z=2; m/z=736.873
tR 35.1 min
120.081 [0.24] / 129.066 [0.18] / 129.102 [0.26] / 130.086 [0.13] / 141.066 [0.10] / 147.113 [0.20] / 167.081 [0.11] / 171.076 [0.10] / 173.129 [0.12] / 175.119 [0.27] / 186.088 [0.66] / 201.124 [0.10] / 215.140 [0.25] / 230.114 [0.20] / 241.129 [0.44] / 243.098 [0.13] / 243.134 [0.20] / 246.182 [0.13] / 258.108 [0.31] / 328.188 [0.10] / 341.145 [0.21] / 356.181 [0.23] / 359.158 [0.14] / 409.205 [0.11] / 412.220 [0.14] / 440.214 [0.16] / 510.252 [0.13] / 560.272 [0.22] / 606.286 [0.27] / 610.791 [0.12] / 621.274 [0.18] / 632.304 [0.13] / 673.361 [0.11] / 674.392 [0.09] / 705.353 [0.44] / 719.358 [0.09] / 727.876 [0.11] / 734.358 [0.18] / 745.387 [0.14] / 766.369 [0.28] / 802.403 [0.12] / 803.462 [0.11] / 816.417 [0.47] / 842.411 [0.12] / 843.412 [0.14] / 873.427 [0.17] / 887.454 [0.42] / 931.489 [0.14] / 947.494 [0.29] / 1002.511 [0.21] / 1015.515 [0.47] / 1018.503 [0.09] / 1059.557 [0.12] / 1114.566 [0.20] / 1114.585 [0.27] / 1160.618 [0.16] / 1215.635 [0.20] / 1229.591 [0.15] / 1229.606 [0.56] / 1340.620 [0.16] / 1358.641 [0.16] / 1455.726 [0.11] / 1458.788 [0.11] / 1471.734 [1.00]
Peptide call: [+57.0215]-AETVQAALEEAQR
P(correct): 80%
Other candidates: AE[+57.0215]TVQAALEEAQR - 5%
Protein's organism: Homo sapiens
Precursor neutral mass: 1471.731 Da
Fragment ions, assuming the first: 175.119 y1+ | 632.304 y5+ | 745.387 y6+ | 816.417 y7+ | 887.454 y8+ | 1015.515 y9+ | 1114.585 y10+ | 1215.635 y11+ | 129.066 b1+ | 258.108 b2+ | 359.158 b3+ | 341.145 b3-H2O+ | 440.214 b4-H2O+ | 230.114 a2+ | 727.876 prec-H2O++

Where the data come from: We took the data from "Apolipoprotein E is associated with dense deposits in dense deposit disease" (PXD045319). Source organism: Homo sapiens. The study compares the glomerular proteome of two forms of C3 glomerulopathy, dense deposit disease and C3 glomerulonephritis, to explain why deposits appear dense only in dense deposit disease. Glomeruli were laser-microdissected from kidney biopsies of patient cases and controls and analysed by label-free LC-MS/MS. The sample: material: laser-microdissected glomeruli (FFPE kidney biopsy). Enzyme: trypsin.